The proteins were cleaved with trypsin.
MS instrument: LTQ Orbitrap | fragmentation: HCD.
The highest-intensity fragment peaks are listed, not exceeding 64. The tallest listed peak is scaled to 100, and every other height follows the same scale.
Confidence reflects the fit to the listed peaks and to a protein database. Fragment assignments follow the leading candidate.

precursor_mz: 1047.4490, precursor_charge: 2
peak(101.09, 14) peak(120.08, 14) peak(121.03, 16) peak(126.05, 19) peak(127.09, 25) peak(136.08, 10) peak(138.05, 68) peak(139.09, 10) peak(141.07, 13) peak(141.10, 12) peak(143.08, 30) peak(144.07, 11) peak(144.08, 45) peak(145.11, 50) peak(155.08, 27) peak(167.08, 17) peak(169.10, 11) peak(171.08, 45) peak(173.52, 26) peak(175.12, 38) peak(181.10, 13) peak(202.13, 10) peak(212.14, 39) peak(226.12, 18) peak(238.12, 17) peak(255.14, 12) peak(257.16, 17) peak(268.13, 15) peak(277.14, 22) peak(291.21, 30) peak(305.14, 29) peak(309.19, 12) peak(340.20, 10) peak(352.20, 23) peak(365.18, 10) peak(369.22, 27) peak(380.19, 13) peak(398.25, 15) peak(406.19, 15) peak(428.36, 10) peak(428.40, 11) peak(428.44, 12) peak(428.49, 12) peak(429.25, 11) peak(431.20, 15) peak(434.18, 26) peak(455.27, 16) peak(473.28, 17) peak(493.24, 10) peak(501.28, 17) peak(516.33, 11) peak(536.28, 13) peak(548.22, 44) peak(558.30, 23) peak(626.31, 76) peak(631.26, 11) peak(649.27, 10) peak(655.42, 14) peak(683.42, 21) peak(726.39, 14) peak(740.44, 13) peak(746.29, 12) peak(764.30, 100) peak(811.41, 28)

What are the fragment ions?
175.12 = y1 +R, 369.22 = y3 +PP, 626.31 = y5 +PC(+57.02), 305.14 = b1 +(+144.10)-C(+57.02), 434.18 = b2 +E, 548.22 = b3 +N, 649.27 = b4 +T, 764.30 = b5 +D, 255.14 = y2-NH3, 352.20 = y3-NH3, 631.26 = b4-H2O, 746.29 = b5-H2O, 277.14 = a1, 406.19 = a2, 136.08 = immonium Y, 145.11 = intact tag

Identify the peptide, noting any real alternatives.
(+144.10)-C(+57.02)ENTDPGYNC(+57.02)LPC(+57.02)PPR
Chance of being right: 99%
Other candidates: n/a

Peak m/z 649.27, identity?
The ion b4 gives the peak at m/z 649.27; it corresponds to the first 4 residues (CENT), charge 1+.

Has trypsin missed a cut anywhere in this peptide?
None present.

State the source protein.
Thrombospondin-1 (THBS1, P07996), residues 608 to 623.

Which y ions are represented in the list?
y1, y3 and y5.